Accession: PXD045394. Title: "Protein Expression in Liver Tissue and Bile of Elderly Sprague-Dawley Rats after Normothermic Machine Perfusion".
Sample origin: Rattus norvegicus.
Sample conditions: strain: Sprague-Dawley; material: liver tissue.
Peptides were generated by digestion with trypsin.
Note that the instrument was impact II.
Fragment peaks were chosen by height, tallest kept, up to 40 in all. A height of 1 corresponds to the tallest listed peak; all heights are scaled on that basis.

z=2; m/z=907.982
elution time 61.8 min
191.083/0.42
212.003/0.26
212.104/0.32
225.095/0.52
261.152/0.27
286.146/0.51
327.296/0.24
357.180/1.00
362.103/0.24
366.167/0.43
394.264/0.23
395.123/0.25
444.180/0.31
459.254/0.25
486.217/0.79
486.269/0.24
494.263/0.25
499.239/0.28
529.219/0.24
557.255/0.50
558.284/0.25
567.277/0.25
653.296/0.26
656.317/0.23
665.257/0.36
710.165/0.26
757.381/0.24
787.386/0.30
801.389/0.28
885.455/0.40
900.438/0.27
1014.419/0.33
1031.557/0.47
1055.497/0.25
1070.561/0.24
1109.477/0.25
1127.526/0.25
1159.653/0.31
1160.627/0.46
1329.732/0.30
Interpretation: (carb)-ELAEAVKPNYSPNIVK
Certainty: 40%
Measured neutral mass: 1813.949 Da
What each peak is:
m/z 357.180: b3
m/z 486.217: b4
m/z 557.255: b5
m/z 656.317: b6
m/z 1031.557: y9
m/z 1159.653: y10
m/z 1329.732: y12